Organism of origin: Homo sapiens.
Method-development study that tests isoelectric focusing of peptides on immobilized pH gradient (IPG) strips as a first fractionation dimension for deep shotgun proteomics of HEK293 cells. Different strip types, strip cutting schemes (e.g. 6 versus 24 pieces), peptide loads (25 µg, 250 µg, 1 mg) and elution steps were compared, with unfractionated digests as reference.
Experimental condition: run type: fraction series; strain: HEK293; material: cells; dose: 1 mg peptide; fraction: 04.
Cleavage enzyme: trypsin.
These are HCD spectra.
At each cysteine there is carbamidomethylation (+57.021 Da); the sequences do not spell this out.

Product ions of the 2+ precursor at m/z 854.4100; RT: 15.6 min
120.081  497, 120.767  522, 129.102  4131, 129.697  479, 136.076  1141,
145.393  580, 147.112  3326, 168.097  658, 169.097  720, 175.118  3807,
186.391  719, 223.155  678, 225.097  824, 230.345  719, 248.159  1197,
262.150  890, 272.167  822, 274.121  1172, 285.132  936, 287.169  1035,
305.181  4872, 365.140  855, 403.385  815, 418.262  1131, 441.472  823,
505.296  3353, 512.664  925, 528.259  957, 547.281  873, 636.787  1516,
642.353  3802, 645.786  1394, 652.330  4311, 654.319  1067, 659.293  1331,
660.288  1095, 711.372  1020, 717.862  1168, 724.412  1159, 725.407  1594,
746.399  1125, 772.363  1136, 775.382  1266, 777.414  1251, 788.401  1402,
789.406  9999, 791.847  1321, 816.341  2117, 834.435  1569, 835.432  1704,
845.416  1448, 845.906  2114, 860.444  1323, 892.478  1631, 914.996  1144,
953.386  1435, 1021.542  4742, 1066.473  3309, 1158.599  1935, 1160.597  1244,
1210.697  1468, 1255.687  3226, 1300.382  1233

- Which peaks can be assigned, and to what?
  120.08 imm F | 129.10 y1-H2O | 147.11 y1 | 248.16 y2 | 274.12 b3 | 287.17 y3-H2O | 305.18 y3 | 418.26 y4 | 505.30 y5 | 642.35 y6 | 645.79 b11^2 | 717.86 y12^2 | 772.36 b14-H2O^2 | 845.42 prec-H2O^2 | 845.91 prec-NH3^2 | 953.39 b8 | 1021.54 y9 | 1066.47 b9 | 1158.60 y10

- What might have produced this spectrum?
  AAMEFHEHLHSIGTK [near certain]

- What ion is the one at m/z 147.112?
  m/z 147.112 corresponds to y1, i.e. the last residue (K), charge 1+.

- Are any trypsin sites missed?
  None were missed.

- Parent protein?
  Inactive phospholipase C-like protein 2 (PLCL2, Q9UPR0), residues 1031 to 1045.